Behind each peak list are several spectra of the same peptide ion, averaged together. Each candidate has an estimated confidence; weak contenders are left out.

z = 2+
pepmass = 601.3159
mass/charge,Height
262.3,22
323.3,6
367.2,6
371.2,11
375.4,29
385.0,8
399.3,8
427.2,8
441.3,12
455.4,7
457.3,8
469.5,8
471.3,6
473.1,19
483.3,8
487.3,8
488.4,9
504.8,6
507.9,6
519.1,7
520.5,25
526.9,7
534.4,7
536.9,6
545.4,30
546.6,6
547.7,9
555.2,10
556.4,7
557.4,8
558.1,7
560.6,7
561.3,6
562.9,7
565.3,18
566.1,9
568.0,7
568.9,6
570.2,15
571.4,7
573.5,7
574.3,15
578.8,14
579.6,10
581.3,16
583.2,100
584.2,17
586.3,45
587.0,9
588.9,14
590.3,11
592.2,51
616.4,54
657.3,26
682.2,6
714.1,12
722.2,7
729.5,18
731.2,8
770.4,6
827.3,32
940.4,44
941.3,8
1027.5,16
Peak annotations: 262.3 [y2 +SR] | 375.4 [y3 +L] | 488.4 [y4 +L] | 545.4 [y5 +G] | 616.4 [y6 +A] | 729.5 [y7 +I] | 473.1 [b4] | 586.3 [b5 +I] | 657.3 [b6 +A] | 827.3 [b8 +GL] | 940.4 [b9 +L] | 1027.5 [b10 +S] | 471.3 [y4-NH3] | 592.2 [p-H2O++] | 546.6 [y5 isotope] | 941.3 [b9 isotope]
Candidate: C(pyrocam)TDLIAGLLSR (near certain, 99%)
Mods: cyclised carbamidomethylation on C1; Calculated monoisotopic mass: 1200.6173 Da; Matched intensity: 43%; Bonds covered: 7 of 10

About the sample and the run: This sample is of Schizosaccharomyces pombe origin. Note that fragmentation was by CID. Expect fragment mass errors of up to 0.5 m/z.